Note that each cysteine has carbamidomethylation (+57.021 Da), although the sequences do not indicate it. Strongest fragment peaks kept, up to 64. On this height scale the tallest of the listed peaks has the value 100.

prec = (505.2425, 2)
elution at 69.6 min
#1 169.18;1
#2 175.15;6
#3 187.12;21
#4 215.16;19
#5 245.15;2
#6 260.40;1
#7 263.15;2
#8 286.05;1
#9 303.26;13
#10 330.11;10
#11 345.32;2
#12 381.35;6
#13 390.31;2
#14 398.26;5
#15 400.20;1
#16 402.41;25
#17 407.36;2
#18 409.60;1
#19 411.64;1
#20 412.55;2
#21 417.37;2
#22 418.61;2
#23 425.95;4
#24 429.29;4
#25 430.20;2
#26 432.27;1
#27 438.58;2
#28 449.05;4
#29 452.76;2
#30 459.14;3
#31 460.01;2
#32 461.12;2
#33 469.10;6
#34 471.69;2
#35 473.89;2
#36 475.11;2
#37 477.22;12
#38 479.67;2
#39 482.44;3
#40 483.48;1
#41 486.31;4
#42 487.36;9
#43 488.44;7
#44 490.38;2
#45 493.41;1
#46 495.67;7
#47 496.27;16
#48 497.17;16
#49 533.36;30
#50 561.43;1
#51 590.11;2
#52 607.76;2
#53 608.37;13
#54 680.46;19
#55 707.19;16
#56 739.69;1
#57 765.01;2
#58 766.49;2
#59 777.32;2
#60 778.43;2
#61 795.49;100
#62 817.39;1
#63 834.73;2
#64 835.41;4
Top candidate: DVDFMVQR
Probability correct: 99%
PTMs: none; Mass error: +0.6 ppm; Taxon: Saccharomyces cerevisiae; Observed mass: 1008.470 Da
Assigned peaks: y1 = 175.15 | y2 = 303.26 | y3 = 402.41 | y4 = 533.36 | y5 = 680.46 | y6 = 795.49 | y6^2 = 398.26 | b2 = 215.16 | b3 = 330.11 | b4 = 477.22 | b5 = 608.37 | b7 = 835.41 | a2 = 187.12 | parent-H2O^2 = 496.27

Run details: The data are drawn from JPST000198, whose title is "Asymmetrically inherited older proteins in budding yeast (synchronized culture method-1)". Species sampled: Saccharomyces cerevisiae. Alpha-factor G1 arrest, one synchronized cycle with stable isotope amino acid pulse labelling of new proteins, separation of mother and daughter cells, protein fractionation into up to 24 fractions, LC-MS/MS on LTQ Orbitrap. Sample conditions: material: mother cells; treatment: alpha-factor synchronization; time: one cell cycle after G1 release; fraction: fraction 1. Proteins were subjected to digestion with trypsin. Instrument for these spectra: LTQ Orbitrap. Low-resolution MS/MS; allow 0.5 m/z on fragment masses.